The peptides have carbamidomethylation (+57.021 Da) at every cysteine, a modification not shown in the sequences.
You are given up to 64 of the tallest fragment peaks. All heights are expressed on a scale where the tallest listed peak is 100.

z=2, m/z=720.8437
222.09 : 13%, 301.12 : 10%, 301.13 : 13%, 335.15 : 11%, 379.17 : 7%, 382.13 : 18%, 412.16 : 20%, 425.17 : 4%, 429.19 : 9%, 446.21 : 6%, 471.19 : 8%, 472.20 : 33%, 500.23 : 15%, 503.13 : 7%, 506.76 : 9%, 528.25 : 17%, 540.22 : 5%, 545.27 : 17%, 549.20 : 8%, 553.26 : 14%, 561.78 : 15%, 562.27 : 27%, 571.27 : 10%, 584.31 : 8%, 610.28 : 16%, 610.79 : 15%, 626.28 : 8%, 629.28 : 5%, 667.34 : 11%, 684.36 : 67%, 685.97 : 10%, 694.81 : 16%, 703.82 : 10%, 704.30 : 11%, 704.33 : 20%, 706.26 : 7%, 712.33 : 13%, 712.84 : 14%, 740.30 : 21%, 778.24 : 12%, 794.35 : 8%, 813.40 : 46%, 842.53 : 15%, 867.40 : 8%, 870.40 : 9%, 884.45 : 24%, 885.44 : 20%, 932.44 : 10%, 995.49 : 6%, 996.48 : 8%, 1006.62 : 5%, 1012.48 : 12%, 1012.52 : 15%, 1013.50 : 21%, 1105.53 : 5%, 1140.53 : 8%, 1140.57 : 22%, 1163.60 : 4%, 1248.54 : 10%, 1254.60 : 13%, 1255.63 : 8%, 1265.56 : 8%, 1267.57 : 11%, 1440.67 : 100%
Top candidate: WNQQAELVHCR
Confidence: confident, 99%
Modified residues: only the fixed ones
Explained intensity: 47%
Backbone bonds with an ion: 9 of 10
Neutral mass: 1439.673 Da
Peak labels:
301.13	b2
335.15	y2
412.16	b3-NH3
429.19	b3
472.20	y3
506.76	y8 2+
540.22	b4-NH3
545.27	b9-NH3 2+
561.78	y9-H2O 2+
562.27	y9-NH3 2+
571.27	y4
610.28	b5-H2O
667.34	y5-NH3
684.36	y5
712.33	parent-NH3 2+
740.30	b6-NH3
813.40	y6
867.40	y7-NH3
870.40	b7
884.45	y7
995.49	y8-NH3
1012.48	y8
1140.57	y9
1248.54	b10-H2O
1254.60	y10

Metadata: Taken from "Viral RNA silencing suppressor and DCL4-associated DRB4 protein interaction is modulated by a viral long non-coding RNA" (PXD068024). Species of origin: Nicotiana benthamiana. Conditions of this sample: material: leaf; treatment: TurboID-EYFP-p14 (bait); extract: streptavidin enrichment of biotinylated proteins; dose: 200 µM biotin; time: 40 h post-infiltration plus 6 h biotin; method: timsTOF Pro 2, DDA. Protein digestion was performed with trypsin.